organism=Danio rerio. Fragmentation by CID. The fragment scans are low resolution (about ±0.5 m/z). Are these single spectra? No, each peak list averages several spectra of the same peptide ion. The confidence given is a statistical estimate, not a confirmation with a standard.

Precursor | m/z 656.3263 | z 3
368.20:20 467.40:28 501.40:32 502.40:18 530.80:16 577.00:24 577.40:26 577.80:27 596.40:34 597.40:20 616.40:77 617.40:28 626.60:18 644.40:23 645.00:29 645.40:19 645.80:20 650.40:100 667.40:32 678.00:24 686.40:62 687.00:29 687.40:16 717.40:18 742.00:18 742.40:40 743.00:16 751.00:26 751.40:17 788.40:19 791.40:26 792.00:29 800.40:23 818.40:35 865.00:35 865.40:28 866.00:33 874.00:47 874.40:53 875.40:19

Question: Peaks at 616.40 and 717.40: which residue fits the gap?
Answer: The step is 101.00; threonine (T) has residue mass 101.05 and matches it.

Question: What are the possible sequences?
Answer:
- GYFVEPTIIETTDPQEK - almost certain

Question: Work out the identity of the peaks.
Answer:
y(4) 501.40
y(5) 616.40
y(6) 717.40
y(7) 818.40
y(9)++ 530.80
y(12)++ 686.40
y(13)++ 751.00
y(15)++ 874.40
b(3) 368.20
b(4) 467.40
b(5) 596.40
b(12)-H2O++ 667.40
y(14)++ or y(7)-H2O 800.40
precursor-H2O+++ 650.40
y(5) isotope 617.40

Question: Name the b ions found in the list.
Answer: b3, b4 and b5.

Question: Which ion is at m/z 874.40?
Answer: For m/z 874.40, the assignment is y(15)++: the last 15 residues (FVEPTIIETTDPQEK), charge 2+.

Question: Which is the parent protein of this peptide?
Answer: Delta-1-pyrroline-5-carboxylate dehydrogenase, mitochondrial (aldh4a1, Q7SY23), residues 419 to 435.